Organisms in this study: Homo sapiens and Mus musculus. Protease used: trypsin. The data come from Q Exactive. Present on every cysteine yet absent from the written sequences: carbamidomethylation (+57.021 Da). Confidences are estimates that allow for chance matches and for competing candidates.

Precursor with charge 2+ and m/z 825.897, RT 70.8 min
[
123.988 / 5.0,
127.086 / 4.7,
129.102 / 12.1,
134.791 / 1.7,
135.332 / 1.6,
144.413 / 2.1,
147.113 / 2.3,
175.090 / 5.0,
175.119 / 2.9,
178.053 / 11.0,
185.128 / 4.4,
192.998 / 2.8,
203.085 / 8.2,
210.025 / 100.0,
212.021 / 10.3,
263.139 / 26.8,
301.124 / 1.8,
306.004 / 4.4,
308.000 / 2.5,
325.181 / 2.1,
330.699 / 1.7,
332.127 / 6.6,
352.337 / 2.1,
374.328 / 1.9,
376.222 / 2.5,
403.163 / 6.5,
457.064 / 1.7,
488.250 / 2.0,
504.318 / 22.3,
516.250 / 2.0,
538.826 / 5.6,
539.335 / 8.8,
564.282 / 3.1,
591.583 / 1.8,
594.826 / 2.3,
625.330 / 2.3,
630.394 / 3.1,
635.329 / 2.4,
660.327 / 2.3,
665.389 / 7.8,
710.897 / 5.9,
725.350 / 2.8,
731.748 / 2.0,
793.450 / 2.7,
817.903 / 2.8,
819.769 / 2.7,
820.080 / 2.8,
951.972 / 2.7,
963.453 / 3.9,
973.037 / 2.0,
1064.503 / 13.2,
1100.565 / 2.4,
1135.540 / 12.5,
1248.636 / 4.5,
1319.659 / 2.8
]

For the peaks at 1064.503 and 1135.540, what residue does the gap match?
That is a gap of 71.037, so it matches alanine (A) (residue mass 71.037).

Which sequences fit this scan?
{"AMEALATAEQACKEK": 0.99}

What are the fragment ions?
129.102 y1-H2O+
147.113 y1+
175.090 a2+
203.085 b2+
332.127 b3+
403.163 b4+
488.250 a5+
516.250 b5+
564.282 y4+
660.327 y12++
963.453 y8+
1064.503 y9+
1135.540 y10+
1248.636 y11+
1319.659 y12+

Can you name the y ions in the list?
y1, y4, y8, y9, y10, y11 and y12.

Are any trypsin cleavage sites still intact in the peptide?
Missed sites: 1, after K13.